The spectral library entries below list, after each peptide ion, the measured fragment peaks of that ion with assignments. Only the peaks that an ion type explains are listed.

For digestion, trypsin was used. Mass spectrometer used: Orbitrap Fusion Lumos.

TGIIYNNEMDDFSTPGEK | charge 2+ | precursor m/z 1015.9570
[159.076, 84] <b2>
[171.113, 71] <internal GI>
[229.094, 40] <internal NN>
[244.093, 46] <internal NE>
[249.159, 61] <internal IY-CO>
[258.148, 44] <y2-H2O>
[272.161, 411] <b3>
[277.156, 51] <internal IY>
[278.112, 35] <internal YN>
[284.126, 88] <internal PGE>
[284.200, 34] <internal GII>
[333.182, 93] <y3>
[358.136, 50] <internal NNE>
[385.247, 49] <b4>
[412.219, 74] <y4-H2O>
[430.234, 1000] <y4>
[531.277, 68] <y5>
[618.306, 51] <y6>
[765.385, 91] <y7>
[880.407, 92] <y8>
[995.431, 61] <y9>
[1126.478, 95] <y10>
[1369.563, 50] <y12>
[1370.557, 51] <y12 iso1>
[1483.574, 81] <y13>
[1629.652, 55] <y14-NH3>
Conf.: 99%

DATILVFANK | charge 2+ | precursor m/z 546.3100
[120.081, 200] <imm(F)>
[129.103, 327] <y1-H2O>
[130.087, 69] <y1-NH3>
[147.113, 168] <y1>
[159.077, 517] <a2>
[185.165, 77] <internal LV-CO>
[187.072, 448] <b2>
[187.145, 347] <internal TI-CO>
[197.129, 83] <internal TI-H2O>
[199.181, 116] <internal IL-CO>
[213.161, 98] <internal LV>
[215.140, 204] <internal TI>
[219.114, 60] <internal FA>
[227.176, 103] <internal IL>
[244.130, 122] <y2-NH3>
[247.145, 93] <internal VF>
[260.125, 75] <a3>
[261.157, 357] <y2>
[270.110, 573] <b3-H2O>
[288.120, 484] <b3>
[315.168, 54] <y3-NH3>
[328.225, 79] <internal TIL>
[332.194, 356] <y3>
[333.157, 58] <internal FAN>
[360.230, 83] <internal LVF>
[383.194, 317] <b4-H2O>
[401.205, 106] <b4>
[431.265, 55] <internal LVFA>
[462.236, 67] <y4-NH3>
[479.263, 658] <y4>
[496.278, 75] <b5-H2O>
[514.291, 56] <b5>
[578.332, 644] <y5>
[691.415, 1000] <y6>
[804.500, 369] <y7>
[905.546, 212] <y8>
Conf.: 99%

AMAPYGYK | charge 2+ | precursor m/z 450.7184
[104.053, 78] <imm(M)>
[129.103, 621] <y1-H2O>
[130.087, 186] <y1-NH3>
[136.076, 420] <imm(Y)>
[141.102, 90] <internal AP-CO>
[147.113, 365] <y1>
[169.098, 91] <internal AP>
[175.090, 1000] <a2>
[203.085, 617] <b2>
[233.130, 109] <internal PY-CO>
[261.124, 100] <internal PY>
[274.122, 58] <b3>
[310.178, 87] <y2>
[314.160, 197] <y5++>
[318.146, 171] <internal PYG>
[367.199, 380] <y3>
[389.182, 103] <internal APYG>
[481.211, 72] <internal PYGY>
[530.261, 249] <y4>
[627.314, 611] <y5>
[698.351, 557] <y6>
Conf.: 99%